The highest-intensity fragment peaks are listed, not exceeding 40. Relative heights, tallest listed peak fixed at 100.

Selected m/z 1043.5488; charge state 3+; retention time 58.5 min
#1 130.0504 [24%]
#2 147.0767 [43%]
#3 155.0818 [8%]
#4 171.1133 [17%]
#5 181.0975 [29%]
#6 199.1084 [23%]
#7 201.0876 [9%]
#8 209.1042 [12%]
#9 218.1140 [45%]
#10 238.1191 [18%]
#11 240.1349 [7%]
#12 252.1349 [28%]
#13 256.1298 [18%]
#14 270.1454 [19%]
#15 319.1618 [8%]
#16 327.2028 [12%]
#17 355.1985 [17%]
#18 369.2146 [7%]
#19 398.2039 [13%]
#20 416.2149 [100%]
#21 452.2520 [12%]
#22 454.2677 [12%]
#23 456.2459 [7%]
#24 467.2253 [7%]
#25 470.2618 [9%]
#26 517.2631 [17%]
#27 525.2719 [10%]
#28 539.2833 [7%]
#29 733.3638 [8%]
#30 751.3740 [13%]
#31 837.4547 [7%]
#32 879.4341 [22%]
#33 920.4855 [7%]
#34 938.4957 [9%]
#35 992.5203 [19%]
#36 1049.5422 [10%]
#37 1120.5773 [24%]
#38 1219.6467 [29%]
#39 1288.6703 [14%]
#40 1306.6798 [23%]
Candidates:
1) AHSSPASLQLGAVSPGTLTPTGVVSGPAATPTAQ (confidence 90%)
Elemental formula: C135H222N38O47 | Theoretical neutral mass: 3127.6150 Da | Backbone bonds with an ion: 13 of 33 | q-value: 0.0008 | Precursor neutral mass: 3127.625 Da | Termini: one end was not made by the enzyme | Order not fixed by the main ion series: A1-H2, S3-L8, P15-A29
Matched peaks:
147.0767: y1
218.1140: y2
319.1618: y3
416.2149: y4
517.2631: y5
209.1042: b2
751.3740: b8
879.4341: b9
992.5203: b10
1049.5422: b11
525.2719: b11++
1120.5773: b12
1219.6467: b13
1306.6798: b14
130.0504: y1-NH3
201.0876: y2-NH3
398.2039: y4-H2O
733.3638: b8-H2O
1288.6703: b14-H2O
155.0818: int. PG
171.1133: int. LG
181.0975: int. TP-H2O
199.1084: int. TP
238.1191: int. SPA-H2O
240.1349: int. PAA
252.1349: int. ATP-H2O
256.1298: int. SPA
270.1454: int. ATP
355.1985: int. AVSP
369.2146: int. PASL
454.2677: int. PTGVV
470.2618: int. PGTLT
539.2833: int. PAATPT

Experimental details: Sample origin: Homo sapiens. Experimental condition: strain: HEK293T; material: cells; genotype: Flag-YAP with HA-TAK1 overexpression; extract: anti-Flag immunoprecipitate (YAP). The peptides come from proteins digested with trypsin. Instrument: LTQ Orbitrap Elite; fragmentation: HCD.